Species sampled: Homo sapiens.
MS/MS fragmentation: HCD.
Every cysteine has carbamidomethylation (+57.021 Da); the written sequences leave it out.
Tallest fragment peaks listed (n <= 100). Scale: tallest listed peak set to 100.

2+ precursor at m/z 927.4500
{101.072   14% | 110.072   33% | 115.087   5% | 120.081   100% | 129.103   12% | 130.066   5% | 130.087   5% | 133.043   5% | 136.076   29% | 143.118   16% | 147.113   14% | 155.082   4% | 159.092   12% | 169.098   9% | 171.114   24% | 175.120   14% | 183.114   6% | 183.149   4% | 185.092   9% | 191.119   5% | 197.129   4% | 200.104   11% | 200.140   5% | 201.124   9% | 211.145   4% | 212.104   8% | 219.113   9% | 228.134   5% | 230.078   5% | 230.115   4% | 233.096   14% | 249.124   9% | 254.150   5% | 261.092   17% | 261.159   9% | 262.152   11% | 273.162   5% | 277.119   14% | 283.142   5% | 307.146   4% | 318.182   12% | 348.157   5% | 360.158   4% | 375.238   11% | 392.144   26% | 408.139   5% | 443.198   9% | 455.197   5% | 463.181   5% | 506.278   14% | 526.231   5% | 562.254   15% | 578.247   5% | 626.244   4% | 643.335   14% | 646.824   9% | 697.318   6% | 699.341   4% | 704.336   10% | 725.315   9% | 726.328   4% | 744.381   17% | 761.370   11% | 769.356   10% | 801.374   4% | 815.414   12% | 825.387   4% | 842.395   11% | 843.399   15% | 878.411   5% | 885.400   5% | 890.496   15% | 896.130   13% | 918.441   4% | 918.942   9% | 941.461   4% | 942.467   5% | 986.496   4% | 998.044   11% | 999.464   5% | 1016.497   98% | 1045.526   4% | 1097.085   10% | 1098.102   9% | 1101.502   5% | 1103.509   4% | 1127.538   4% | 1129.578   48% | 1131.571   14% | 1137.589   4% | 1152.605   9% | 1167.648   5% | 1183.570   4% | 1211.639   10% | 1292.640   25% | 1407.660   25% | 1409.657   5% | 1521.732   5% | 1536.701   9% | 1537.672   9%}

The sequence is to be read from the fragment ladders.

The neutral mass is 1852.885 Da for the 2+ precursor at m/z 927.4500.

The y-ion series, read from the C-terminus, with a start of 19.018 (water plus a proton):
y1 175.120: +156.102 = R
y2 262.152: +87.032 = S
y3 375.238: +113.086 = L/I
y4 506.278: +131.040 = M
y5 643.335: +137.057 = H
y6 744.381: +101.046 = T
y7 815.414: +71.033 = A
y9 1016.497: +201.083 = maybe N + S; order not shown
y10 1129.578: +113.081 = L/I
y11 1292.640: +163.062 = Y
y12 1407.660: +115.020 = D
y13 1536.701: +129.041 = E
The last y ion falls 317.19 short of MH+, which corresponds to residues left unassigned

b series, read from the N-terminus, beginning at a proton (1.007):
b2 171.114: +170.107 = maybe A + V, or G + L/I; order not shown
b3 318.182: +147.068 = F
b5 562.254: +244.072 = maybe D + E, or M(+15.99) + P; order not shown
b6 725.315: +163.061 = Y

These steps get as far as <gap 170.107>FEDYL<gap 201.083>ATHMLSR, leaving the gaps open. Mass does not tell L from I, so L stands for either.

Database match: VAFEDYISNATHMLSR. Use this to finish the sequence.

170.107 = VA (calculated 170.106)
201.083 = SN (calculated 201.075)
Its calculated mass is 1852.878 Da, and the precursor gives 1852.885.

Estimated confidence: very strong
Annotated peaks: {"110.072": "imm. H", "120.081": "imm. F", "136.076": "imm. Y", "143.118": "a2", "171.114": "b2", "175.120": "y1", "183.114": "int. IS-H2O", "191.119": "int. AF-CO", "201.124": "int. IS", "219.113": "int. AF", "249.124": "int. FE-CO", "262.152": "y2", "277.119": "int. FE", "318.182": "b3", "348.157": "int. AFE", "375.238": "y3", "392.144": "int. FED", "408.139": "int. EDY", "463.181": "int. AFED", "506.278": "y4", "562.254": "b5", "643.335": "y5", "646.824": "y11++", "697.318": "a6", "704.336": "y12++", "725.315": "b6", "744.381": "y6", "815.414": "y7", "842.395": "y14++", "918.441": "prec-H2O++", "918.942": "prec-NH3++", "999.464": "y9-NH3", "1016.497": "y9", "1129.578": "y10", "1292.640": "y11", "1407.660": "y12", "1536.701": "y13"}